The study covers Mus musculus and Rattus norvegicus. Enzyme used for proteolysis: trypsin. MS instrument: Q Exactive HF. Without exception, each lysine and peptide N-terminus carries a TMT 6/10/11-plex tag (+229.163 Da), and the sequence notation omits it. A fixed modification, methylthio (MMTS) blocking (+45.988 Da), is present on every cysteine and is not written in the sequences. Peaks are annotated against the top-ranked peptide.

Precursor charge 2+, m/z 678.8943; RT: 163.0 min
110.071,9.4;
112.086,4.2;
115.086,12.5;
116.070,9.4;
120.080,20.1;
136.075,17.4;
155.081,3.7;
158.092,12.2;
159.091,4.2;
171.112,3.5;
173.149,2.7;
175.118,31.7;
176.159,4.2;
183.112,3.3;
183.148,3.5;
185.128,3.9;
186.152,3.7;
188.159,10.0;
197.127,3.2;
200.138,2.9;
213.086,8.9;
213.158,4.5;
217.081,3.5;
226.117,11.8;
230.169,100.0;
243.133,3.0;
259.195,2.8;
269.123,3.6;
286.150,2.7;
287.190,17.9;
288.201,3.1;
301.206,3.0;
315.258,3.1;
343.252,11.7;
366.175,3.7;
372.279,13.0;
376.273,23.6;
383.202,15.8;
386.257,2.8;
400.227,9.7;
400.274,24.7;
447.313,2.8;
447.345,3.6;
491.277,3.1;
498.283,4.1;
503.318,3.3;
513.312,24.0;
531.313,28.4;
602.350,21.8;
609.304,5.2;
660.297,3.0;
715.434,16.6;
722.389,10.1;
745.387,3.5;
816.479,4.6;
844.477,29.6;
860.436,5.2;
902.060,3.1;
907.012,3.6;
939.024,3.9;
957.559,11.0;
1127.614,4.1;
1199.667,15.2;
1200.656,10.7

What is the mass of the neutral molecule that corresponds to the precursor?
1355.774 Da, obtained as 2 × (m/z − 1.00728).

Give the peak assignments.
* 175.118 = y(1) +R
* 400.227 = y(3) +PQ
* 513.312 = y(4) +L
* 287.190 = b(1) +G
* 400.274 = b(2) +L
* 531.313 = b(3) +M
* 602.350 = b(4) +A
* 715.434 = b(5) +L
* 844.477 = b(6) +E
* 957.559 = b(7) +L
* 158.092 = y(1)-NH3
* 286.150 = y(2)-NH3
* 383.202 = y(3)-NH3
* 259.195 = a(1)
* 372.279 = a(2)
* 503.318 = a(3)
* 816.479 = a(6)
* 185.128 = int AL
* 226.117 = int PQ
* 243.133 = int LE
* 112.086 = imm. R-NH3
* 230.169 = whole tag

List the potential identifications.
1. GLMALELPQR, 99%

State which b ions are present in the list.
b1, b2, b3, b4, b5, b6 and b7.

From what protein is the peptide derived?
Nuclear pore complex protein Nup88 (Nup88, Q8CEC0, Mus musculus), residues 132 to 141; it is shared, with other genes numbering 2.

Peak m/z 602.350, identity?
At m/z 602.350 the ion is b(4), which denotes the first 4 residues (GLMA), charge 1+.

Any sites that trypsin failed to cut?
No, none.